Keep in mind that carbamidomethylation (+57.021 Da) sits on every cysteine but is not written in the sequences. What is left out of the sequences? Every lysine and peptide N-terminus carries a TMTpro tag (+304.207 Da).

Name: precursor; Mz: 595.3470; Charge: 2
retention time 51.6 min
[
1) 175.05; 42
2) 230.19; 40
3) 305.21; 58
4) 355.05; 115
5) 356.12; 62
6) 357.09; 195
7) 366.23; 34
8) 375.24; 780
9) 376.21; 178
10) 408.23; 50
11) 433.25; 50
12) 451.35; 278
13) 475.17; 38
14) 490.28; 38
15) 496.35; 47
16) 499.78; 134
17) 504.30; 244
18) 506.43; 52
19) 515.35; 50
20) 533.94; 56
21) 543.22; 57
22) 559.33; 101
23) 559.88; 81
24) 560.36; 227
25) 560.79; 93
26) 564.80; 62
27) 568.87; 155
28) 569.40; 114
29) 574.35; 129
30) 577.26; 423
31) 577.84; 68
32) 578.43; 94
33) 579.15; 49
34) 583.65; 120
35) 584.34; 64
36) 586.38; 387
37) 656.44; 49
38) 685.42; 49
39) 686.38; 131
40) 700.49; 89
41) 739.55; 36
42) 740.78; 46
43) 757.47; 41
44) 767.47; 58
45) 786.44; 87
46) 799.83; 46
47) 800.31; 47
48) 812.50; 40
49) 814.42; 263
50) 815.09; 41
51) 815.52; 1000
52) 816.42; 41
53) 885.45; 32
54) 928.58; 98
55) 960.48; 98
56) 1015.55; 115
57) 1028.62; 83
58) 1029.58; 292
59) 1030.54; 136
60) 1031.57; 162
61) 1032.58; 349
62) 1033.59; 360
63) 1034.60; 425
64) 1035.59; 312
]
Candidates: {"AGAPVDLSR": "99%"}
Mods: only the fixed ones
Molecular formula: C45[13C]7H89N13[15N]2O16
Bond coverage: 7 of 8
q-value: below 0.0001
Source protein: 1-acyl-sn-glycerol-3-phosphate acyltransferase (KY5_5736, A0A291QGZ5)
Taxon: Streptomyces formicae
Neutral mass: 1188.679 Da
Annotation: y1 (175.05), y3 (375.24), b1 (376.21), b2 (433.25), y4 (490.28), b3 (504.30), b4-17 (584.34), precursor-18^2+ (586.38), y6 (686.38), b5 (700.49), y7 (757.47), y8 (814.42), b6 (815.52), b6 M+1 (816.42), b7 (928.58), b8 (1015.55)

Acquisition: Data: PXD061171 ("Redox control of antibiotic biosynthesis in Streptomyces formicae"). Taxonomy: Streptomyces formicae. Conditions of this sample: material: whole-cell biomass; medium: SFM agar; time: 5 days growth. Protease for the digest: trypsin. The instrument was Orbitrap Eclipse, and the fragmentation method was CID. Fragments were measured at unit resolution, so match them within 0.5 m/z.